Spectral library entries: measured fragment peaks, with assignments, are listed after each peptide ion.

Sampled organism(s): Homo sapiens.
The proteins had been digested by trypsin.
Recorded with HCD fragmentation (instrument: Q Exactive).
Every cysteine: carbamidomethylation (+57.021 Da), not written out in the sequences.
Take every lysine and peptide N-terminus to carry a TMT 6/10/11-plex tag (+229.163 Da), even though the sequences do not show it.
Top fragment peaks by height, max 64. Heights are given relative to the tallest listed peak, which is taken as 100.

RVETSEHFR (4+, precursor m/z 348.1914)
(120.08,21) [immonium F]
(136.08,12)
(157.11,4) [y1-18]
(158.09,14) [y1-17]
(175.12,58) [y1]
(175.13,3)
(179.64,4)
(185.09,3)
(190.10,15)
(193.64,13) [b1^2+]
(199.65,14)
(220.00,3)
(221.10,10)
(224.64,9)
(229.18,10)
(230.13,22) [y3^2+]
(230.17,29) [intact tag]
(247.20,19)
(248.18,38)
(249.10,4)
(257.14,3) [int HF-28]
(259.69,4)
(263.19,5)
(273.69,10)
(280.17,3)
(285.13,4) [int HF]
(293.70,15)
(305.16,15) [y2-17]
(305.85,3)
(307.69,22) [b3^2+]
(322.19,100) [y2]
(322.20,3)
(330.22,8)
(339.19,3)
(341.22,29)
(341.52,10)
(344.22,24)
(344.25,3)
(355.22,18)
(358.22,5) [b4^2+]
(365.73,4)
(369.24,10)
(370.72,3)
(376.28,9)
(379.72,10)
(387.74,38)
(392.73,12) [b5-18^2+]
(401.73,14) [b5^2+]
(421.24,3)
(427.28,7)
(430.25,3)
(452.26,63)
(457.25,3) [b6-18^2+]
(458.78,4)
(459.25,19) [y3]
(462.26,3)
(466.26,19) [b6^2+]
(468.31,14) [b2-17]
(588.29,4) [y4]
(597.36,10) [b3-17]
(675.32,4) [y5]
(944.47,3)
(1135.58,3)
(1334.22,3)
Confidence: confident